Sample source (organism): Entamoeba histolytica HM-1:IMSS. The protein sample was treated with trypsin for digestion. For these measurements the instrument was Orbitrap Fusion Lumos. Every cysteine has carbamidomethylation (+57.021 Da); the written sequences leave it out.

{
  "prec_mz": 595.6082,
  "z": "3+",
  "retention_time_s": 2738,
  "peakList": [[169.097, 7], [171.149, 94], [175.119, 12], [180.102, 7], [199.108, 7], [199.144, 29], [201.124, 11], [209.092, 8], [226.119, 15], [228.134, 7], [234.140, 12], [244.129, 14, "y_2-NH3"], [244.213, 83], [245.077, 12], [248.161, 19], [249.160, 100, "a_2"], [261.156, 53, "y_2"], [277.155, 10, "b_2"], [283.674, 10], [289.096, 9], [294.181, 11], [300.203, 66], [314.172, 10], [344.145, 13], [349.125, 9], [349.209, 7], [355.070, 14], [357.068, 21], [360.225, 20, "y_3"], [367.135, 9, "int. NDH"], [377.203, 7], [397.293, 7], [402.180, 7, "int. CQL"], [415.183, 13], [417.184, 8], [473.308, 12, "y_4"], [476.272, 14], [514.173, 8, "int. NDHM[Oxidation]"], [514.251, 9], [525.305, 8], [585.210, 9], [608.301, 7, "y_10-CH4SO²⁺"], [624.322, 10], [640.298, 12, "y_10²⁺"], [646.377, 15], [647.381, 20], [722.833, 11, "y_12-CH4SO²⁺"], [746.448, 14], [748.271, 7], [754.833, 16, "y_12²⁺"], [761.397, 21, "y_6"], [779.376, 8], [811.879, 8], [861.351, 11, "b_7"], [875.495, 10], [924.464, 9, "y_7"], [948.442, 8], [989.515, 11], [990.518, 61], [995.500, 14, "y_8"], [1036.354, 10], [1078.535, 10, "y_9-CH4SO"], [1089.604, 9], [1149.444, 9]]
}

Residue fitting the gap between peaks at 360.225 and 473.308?
With a residue mass of 113.084, leucine or isoleucine (L/I) matches the gap of 113.083.

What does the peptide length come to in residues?
Peptide length = 14 residues.

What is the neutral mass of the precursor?
By the relation M = (m/z − 1.00728) × 3, M is 1783.803 Da.

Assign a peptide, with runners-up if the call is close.
YINDHM[Oxidation]AYCQLVNK - 99%
Probably co-isolated: VVDEVAVVETK [z=2] - 199.144 b_2, 248.161 y_2, 314.172 b_3, 377.203 y_3, 476.272 y_4, 646.377 y_6, 989.515 y_9